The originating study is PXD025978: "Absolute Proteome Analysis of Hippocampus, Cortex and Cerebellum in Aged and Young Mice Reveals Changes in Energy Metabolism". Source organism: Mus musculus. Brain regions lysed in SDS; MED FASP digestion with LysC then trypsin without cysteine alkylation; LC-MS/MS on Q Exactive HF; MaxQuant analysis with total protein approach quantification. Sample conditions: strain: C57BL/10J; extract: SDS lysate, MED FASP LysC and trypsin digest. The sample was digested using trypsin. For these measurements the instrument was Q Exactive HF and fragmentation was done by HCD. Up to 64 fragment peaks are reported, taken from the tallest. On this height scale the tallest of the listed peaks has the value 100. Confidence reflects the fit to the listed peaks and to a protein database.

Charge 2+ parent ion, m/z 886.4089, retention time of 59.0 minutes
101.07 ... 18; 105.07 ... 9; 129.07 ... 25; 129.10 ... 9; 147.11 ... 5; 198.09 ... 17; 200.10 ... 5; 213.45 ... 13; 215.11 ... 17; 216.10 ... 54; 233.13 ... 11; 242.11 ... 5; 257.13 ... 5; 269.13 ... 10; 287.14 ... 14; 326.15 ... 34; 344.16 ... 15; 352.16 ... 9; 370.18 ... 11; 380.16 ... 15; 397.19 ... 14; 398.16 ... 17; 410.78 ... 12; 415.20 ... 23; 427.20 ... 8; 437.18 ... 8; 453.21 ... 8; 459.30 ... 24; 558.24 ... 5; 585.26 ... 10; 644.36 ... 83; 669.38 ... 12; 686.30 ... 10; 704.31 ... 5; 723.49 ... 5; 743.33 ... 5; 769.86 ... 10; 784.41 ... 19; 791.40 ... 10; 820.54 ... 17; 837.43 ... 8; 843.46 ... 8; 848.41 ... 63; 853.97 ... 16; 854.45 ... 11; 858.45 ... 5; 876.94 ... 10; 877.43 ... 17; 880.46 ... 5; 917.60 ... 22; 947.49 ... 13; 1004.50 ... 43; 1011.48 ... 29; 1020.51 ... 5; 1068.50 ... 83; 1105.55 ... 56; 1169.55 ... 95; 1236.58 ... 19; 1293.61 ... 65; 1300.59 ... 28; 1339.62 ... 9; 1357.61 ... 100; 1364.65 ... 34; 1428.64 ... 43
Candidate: GASQAGMTGYGM[Oxidation]PRQIM
Confidence: highly likely
Modified residues: oxidation on M12 | Chemical formula: C72H118N22O24S3 | Theoretical neutral mass: 1770.7851 Da | Share of listed intensity explained: 74% | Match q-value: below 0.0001 | Protein's organism: Mus musculus | Measured neutral mass: 1770.803 Da | Stretches of unproven order: G1-A2, G11-M12, P13-M17
Fragment ions: [(644.36, "y_5"), (848.41, "y_7"), (1011.48, "y_8"), (1068.50, "y_9"), (1169.55, "y_10"), (1300.59, "y_11"), (1357.61, "y_12"), (1428.64, "y_13"), (129.07, "b_2"), (216.10, "b_3"), (344.16, "b_4"), (415.20, "b_5"), (704.31, "b_8"), (784.41, "y_7-CH4SO"), (1004.50, "y_9-CH4SO"), (1105.55, "y_10-CH4SO"), (1236.58, "y_11-CH4SO"), (1293.61, "y_12-CH4SO"), (1364.65, "y_13-CH4SO"), (769.86, "y_14-H2O^2+"), (198.09, "b_3-H2O"), (326.15, "b_4-H2O"), (397.19, "b_5-H2O"), (398.16, "b_5-NH3"), (686.30, "b_8-H2O"), (101.07, "a_2"), (200.10, "int. QA"), (257.13, "int. QAG"), (269.13, "int. ASQ-H2O"), (287.14, "int. ASQ")]